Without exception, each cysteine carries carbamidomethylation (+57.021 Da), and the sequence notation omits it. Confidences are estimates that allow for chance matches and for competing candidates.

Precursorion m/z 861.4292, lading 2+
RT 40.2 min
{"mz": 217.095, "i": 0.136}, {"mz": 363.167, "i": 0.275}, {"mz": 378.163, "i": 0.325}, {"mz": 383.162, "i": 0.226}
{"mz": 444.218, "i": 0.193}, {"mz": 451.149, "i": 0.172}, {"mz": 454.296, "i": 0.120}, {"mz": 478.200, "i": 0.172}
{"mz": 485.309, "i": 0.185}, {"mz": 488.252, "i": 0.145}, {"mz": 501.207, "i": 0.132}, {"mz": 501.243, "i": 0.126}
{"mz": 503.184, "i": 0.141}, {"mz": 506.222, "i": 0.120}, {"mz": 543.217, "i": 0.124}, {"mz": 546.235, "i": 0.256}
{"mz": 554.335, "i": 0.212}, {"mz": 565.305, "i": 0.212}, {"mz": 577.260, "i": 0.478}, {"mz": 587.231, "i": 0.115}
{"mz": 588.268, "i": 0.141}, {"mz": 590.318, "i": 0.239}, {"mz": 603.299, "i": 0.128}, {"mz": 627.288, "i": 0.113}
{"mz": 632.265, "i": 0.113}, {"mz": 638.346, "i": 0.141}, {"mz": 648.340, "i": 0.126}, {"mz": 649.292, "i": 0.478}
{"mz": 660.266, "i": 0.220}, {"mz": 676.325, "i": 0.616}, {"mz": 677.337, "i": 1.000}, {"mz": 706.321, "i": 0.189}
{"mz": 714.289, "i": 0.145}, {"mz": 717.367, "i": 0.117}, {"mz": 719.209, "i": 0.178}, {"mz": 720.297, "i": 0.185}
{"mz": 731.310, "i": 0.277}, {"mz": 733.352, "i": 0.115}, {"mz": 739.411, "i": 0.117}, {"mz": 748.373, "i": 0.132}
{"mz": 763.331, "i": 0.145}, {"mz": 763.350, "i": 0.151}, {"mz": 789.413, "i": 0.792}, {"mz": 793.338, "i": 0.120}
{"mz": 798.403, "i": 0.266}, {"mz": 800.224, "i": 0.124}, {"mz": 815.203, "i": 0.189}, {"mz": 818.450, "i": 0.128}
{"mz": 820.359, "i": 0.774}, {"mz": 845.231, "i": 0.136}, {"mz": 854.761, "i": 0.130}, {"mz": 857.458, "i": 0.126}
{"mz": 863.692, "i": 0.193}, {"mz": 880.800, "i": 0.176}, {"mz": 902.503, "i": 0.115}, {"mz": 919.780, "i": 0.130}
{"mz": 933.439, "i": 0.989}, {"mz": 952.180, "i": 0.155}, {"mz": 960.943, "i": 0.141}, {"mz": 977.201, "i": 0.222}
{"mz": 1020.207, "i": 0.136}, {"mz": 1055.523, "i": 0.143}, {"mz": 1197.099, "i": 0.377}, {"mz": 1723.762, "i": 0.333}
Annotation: y7+ = 649.29, y8+ +G = 706.32, y9+ +G = 763.33, y10+ +G = 820.36, y11+ +I = 933.44, b3+ +AQY = 363.17, b4+ +D = 478.20, b5+ +V = 577.26, b6+ +V = 676.33, b7+ +I = 789.41, b8+ +I = 902.50, y7-NH3+ = 632.27, internal YDV = 378.16, internal QYDV = 506.22
First choice: AQYDVVIIGGGPGGYNAA
Est. probability: 99%
Precursor error: +1.0 ppm; Matched intensity: 38%; Backbone bonds with an ion: 9 of 17; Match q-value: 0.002; Source protein: Dihydrolipoyl dehydrogenase (CCNA_00346, A0A0H3C3C8); Taxon: Caulobacter vibrioides

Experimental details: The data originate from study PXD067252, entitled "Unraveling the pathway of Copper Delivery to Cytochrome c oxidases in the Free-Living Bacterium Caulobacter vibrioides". Species of origin: Caulobacter vibrioides NA1000. Sample details: strain: NA1000; material: whole cells. The sample was digested using trypsin. Data acquired on timsTOF Pro.